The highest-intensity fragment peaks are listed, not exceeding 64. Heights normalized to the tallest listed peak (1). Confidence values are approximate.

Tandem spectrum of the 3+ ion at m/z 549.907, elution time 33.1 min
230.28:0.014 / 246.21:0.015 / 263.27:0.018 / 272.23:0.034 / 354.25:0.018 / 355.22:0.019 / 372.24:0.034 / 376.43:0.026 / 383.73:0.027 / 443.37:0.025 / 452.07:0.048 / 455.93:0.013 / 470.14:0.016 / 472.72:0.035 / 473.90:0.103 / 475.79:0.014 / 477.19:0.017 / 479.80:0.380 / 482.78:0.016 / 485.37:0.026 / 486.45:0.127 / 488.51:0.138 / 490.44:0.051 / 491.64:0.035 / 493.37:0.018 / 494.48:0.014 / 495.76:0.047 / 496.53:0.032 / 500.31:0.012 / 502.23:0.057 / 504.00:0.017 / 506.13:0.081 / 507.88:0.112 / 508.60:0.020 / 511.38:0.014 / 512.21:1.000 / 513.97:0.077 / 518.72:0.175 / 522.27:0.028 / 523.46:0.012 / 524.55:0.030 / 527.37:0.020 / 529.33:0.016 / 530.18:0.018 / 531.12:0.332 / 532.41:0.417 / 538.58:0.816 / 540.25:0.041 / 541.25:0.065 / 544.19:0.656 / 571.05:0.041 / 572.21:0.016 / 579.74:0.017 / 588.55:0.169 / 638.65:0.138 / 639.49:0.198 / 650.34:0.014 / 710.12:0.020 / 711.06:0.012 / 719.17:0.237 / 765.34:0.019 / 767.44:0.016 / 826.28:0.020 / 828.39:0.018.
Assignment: NPC[Carbamidomethyl]TDGTHDC[Carbamidomethyl]NK[TMT6plex], very high
PTMs: carbamidomethylation on C3, carbamidomethylation on C10 and a TMT 6/10/11-plex tag on K12
Elemental formula: C61[13C]4H103N20[15N]O25S2
Monoisotopic mass: 1646.6980 Da
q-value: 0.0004
Measured neutral mass: 1646.699 Da
Residues the ladder does not order: G6-C10
Fragment annotation:
mz,ion
372.24,b3
376.43,y1
473.90,y10-H2O+++
479.80,y10+++
490.44,y2
506.13,y11-H2O+++
512.21,y11+++
531.12,y7++
544.19,precursor-H2O+++
588.55,y8++
638.65,y9++
719.17,y10++

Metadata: Organism: Mus musculus. Conditions of this sample: strain: C2C12; material: myoblast cells; treatment: APEX-galectin-1 proximity labeling; extract: streptavidin enrichment of biotinylated proteins. Peptides were generated by digestion with trypsin. Peptides were fragmented with CID and the spectra were recorded on Orbitrap Fusion. Low-resolution MS/MS; allow 0.5 m/z on fragment masses.